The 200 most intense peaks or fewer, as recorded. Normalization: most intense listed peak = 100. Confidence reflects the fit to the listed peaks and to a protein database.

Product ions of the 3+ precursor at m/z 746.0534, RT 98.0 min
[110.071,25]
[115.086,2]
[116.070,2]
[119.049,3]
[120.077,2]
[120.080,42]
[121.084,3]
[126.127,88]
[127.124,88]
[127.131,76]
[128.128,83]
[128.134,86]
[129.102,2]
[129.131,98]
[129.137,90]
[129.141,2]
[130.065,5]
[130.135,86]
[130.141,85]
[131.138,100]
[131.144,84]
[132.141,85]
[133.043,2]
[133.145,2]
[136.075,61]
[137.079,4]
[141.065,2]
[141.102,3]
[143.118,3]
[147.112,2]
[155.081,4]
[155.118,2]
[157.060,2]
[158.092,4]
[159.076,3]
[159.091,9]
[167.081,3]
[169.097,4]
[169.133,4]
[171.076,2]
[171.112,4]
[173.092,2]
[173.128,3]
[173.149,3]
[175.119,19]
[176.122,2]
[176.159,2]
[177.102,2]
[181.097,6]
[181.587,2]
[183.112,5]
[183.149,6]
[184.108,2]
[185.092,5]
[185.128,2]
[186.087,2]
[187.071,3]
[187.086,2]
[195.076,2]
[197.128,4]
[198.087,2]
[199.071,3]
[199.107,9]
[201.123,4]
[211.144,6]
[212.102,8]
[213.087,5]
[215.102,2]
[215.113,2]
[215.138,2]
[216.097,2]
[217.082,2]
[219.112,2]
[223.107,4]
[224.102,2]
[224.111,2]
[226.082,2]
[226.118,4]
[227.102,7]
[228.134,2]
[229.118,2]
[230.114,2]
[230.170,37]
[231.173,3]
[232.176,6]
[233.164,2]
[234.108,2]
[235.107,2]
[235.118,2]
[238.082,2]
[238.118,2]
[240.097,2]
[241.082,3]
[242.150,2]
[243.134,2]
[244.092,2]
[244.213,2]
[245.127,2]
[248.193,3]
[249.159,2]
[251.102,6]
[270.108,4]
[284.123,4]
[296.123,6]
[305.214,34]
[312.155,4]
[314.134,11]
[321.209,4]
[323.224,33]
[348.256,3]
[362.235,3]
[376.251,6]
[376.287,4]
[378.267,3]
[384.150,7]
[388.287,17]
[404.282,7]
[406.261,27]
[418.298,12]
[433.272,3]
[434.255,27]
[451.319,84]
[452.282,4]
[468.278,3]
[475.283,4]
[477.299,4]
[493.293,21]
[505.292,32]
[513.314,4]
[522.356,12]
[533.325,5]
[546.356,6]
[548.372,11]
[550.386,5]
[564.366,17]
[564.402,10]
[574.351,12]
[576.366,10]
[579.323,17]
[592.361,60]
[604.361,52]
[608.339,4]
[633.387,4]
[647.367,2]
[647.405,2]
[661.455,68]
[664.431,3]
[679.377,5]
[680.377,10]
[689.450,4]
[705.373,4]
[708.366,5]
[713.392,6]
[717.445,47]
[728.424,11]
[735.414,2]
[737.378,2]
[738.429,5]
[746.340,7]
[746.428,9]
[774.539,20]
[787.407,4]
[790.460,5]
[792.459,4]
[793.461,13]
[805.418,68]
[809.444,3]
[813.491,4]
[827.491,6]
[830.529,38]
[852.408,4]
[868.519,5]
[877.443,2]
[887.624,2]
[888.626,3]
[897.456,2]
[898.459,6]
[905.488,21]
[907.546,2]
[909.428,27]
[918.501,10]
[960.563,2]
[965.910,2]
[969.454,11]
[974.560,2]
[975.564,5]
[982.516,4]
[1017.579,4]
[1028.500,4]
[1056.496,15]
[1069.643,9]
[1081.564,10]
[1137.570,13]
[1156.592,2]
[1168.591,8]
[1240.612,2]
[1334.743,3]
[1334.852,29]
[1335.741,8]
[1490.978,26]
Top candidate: [+304.2071]-TSVPTDYSYLPEGSFIR [0.99]
Chemical formula: C96[13C]7H155N21[15N]2O32
Monoisotopic mass: 2235.1384 Da
Explained intensity: 58%
Bonds covered: 12 of 16
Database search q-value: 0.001
Protein's organism: Mus musculus
Observed mass: 2235.138 Da
Residues the ladder does not order: P4-T5, G13-I16
Marked peaks: 175.119 = y1, 579.323 = y5, 708.366 = y6, 805.418 = y7, 918.501 = y8, 1081.564 = y9, 1168.591 = y10, 406.261 = b1, 493.293 = b2, 592.361 = b3, 790.460 = b5, 905.488 = b6, 158.092 = y1-NH3, 787.407 = y7-H2O, 475.283 = b2-H2O, 574.351 = b3-H2O, 1137.570 = b8-H2O, 378.267 = a1, 564.366 = a3, 284.123 = int PEG, 296.123 = int PTD-H2O, 314.134 = int PTD, 120.080 = immonium F, 136.075 = immonium Y, 305.214 = intact tag, 126.127 = tag reporter, 127.124 = tag reporter, 127.131 = tag reporter, 128.128 = tag reporter, 128.134 = tag reporter, 129.131 = tag reporter, 129.137 = tag reporter, 129.141 = tag reporter, 130.135 = tag reporter, 130.141 = tag reporter, 131.138 = tag reporter, 131.144 = tag reporter, 132.141 = tag reporter, 133.145 = tag reporter, 121.084 = immonium F iso1, 137.079 = immonium Y iso1, 176.122 = y1 iso1
Another precursor seems to contribute: [+304.2071]-EAVILPIK[+304.2071] [z=2] - 451.319 = y1, 505.292 = b2, 564.402 = y2, 604.361 = b3, 661.455 = y3, 717.445 = b4, 774.539 = y4, 830.529 = b5, 887.624 = y5

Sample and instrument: Sample origin: Mus musculus. Sample details: material: chondrocytes; extract: total protein (unenriched); fraction: 01. Digestion enzyme: trypsin. MS used: Orbitrap Fusion Lumos.